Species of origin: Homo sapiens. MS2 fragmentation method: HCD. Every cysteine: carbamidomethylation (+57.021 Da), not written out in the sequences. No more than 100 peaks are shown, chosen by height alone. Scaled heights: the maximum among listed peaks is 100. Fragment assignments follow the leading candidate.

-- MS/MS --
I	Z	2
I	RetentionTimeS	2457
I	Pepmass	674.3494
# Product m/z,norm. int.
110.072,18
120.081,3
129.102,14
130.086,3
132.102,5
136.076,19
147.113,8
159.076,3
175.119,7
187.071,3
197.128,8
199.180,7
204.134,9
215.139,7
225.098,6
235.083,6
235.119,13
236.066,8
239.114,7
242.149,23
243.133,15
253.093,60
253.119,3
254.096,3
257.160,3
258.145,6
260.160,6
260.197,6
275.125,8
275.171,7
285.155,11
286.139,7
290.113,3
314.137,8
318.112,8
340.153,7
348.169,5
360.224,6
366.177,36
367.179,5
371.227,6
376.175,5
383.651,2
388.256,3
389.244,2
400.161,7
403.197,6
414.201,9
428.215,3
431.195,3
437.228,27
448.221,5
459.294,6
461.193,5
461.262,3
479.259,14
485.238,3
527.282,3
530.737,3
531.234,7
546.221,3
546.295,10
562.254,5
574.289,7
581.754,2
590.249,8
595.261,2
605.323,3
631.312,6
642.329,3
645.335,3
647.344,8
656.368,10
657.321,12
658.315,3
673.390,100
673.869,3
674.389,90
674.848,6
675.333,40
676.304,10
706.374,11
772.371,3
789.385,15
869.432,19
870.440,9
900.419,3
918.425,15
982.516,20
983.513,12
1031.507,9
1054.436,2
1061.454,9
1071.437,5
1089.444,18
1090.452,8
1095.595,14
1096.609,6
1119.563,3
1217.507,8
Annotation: 147.113 = y1 +K, 204.134 = y2 +G, 360.224 = y4 +GV, 605.323 = y7 +GST, 706.374 = y8 +T, 869.432 = y9 +Y, 982.516 = y10 +L, 1095.595 = y11 +I, 253.093 = b2 +DH, 366.177 = b3 +I, 479.259 = b4 +L, 642.329 = b5 +Y, 129.102 = y1-H2O, 130.086 = y1-NH3, 235.083 = b2-H2O, 348.169 = b3-H2O, 225.098 = a2, 258.145 = TGV internal, 110.072 = imm H, 136.076 = imm Y, 254.096 = b2 M+1, 367.179 = b3 M+1, 870.440 = y9 M+1, 983.513 = y10 M+1
Top hit: DHILYTGSTGVGK
P(correct): 0.99
Runners-up: none
Elemental formula: C59H94N16O20
Calculated monoisotopic mass: 1346.6830 Da
Bonds covered: 8 of 12
Species: Homo sapiens
Precursor neutral mass: 1346.684 Da
Order taken from the database: D1-H2, G7-T9, G10-V11